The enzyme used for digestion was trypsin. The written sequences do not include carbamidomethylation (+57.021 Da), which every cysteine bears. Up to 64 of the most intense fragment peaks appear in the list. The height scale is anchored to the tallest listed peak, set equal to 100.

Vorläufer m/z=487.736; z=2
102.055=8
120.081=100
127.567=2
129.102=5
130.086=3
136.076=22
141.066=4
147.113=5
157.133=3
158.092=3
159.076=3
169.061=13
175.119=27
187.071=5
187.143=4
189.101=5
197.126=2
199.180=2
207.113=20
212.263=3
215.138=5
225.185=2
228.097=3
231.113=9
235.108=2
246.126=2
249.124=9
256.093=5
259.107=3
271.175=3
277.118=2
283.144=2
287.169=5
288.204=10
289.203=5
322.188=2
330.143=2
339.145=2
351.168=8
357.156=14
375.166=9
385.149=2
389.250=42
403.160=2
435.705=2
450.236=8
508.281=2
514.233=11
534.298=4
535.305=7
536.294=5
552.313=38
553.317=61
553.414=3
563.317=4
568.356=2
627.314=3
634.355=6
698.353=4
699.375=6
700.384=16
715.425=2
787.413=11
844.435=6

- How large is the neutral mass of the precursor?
  Neutral mass: 973.457 Da; formula: (m/z − 1.00728) × 2.

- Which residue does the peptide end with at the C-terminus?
  K, that is, lysine.

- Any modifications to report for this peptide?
  Yes (oxidation on M7).

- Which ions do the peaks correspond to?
  147.113 y1; 351.168 y3; 514.233 y4; 627.314 y5; 698.353 y6; 277.118 b2; 129.102 y1-H2O; 130.086 y1-NH3; 287.169 y3-CH4SO; 450.236 y4-CH4SO; 563.317 y5-CH4SO; 634.355 y6-CH4SO; 259.107 b2-H2O; 330.143 b3-H2O; 102.055 a1; 249.124 a2; 120.081 F immonium; 136.076 Y immonium

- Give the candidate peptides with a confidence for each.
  {"EFALYGM[+15.9949]K": 0.98}